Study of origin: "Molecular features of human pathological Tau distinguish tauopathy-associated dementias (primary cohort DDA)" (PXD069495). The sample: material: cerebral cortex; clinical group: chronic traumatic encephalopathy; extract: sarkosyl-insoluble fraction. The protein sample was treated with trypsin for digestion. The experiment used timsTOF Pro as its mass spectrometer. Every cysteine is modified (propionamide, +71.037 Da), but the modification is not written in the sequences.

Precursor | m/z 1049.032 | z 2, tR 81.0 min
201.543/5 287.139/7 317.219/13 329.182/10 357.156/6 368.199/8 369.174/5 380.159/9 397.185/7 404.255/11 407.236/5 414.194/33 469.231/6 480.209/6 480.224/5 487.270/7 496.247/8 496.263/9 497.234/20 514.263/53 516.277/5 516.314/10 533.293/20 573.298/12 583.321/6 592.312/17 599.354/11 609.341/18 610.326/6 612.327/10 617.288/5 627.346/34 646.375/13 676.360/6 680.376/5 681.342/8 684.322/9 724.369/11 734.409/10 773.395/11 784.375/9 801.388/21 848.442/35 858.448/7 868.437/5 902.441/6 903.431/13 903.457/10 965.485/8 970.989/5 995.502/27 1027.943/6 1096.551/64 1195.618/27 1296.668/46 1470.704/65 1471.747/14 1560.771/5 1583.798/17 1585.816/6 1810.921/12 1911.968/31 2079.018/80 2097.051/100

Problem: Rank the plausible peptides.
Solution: GQTQVLCTVTFDSLESGIK - 99%

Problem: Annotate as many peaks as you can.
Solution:
y3 317.219
y4 404.255
y5 533.293
y6 646.375
y8 848.442
y9 995.502
y10 1096.551
y11 1195.618
y12 1296.668
y13 1470.704
y14 1583.798
y16 1810.921
y17 1911.968
b3 287.139
b5 514.263
b6 627.346
b7 801.388
b8 902.441
b4-H2O 397.185
b5-H2O 496.247
b5-NH3 497.234
b6-H2O 609.341
b6-NH3 610.326
b7-NH3 784.375
a6 599.354
a7 773.395
precursor 2097.051
int TQV 329.182

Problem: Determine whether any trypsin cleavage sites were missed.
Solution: Zero.

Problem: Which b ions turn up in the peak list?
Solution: b3, b5, b6, b7 and b8.